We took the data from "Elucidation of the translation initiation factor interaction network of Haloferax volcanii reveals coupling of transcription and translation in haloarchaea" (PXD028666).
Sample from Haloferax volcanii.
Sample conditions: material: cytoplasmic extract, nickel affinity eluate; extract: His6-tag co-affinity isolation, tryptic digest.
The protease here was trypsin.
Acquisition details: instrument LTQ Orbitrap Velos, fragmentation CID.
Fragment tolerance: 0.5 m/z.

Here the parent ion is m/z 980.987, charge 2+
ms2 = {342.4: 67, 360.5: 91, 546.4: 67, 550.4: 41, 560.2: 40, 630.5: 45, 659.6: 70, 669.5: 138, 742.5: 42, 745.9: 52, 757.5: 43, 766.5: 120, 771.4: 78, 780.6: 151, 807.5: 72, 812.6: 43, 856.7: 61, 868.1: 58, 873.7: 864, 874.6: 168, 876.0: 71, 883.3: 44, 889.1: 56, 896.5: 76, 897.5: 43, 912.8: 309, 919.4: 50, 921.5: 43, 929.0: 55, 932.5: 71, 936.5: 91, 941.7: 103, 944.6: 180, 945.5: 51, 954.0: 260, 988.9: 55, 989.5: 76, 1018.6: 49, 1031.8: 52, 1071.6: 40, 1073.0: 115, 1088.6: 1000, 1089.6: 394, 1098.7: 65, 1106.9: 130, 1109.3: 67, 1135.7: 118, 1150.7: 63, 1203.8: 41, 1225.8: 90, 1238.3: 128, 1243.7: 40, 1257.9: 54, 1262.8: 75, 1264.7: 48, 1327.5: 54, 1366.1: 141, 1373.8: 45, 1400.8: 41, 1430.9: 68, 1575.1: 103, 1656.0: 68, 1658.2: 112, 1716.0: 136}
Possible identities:
* GIGRGFGLDGSPEMVQNAR [probable, 90%]
Mods: none
Formula: C82H133N27O27S
Intensity explained: 48%
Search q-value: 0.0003
Neutral mass: 1959.959 Da
Stretches of unproven order: G1-F6, G7-L8, P12-E13, M14-Q16, A18-R19
Assigned peaks: y3+ = 360.5; y8+ = 944.6; y9+ = 1031.8; y10+ = 1088.6; y11+ = 1203.8; y13+ = 1373.8; b9+ = 873.7; b13+ = 1243.7; b17+ = 1716.0; y3-H2O+ = 342.4; y10-NH3+ = 1071.6; y15-H2O++ = 780.6; b9-NH3+ = 856.7; b13-H2O+ = 1225.8; b9+ isotope = 874.6; y8+ isotope = 945.5; y10+ isotope = 1089.6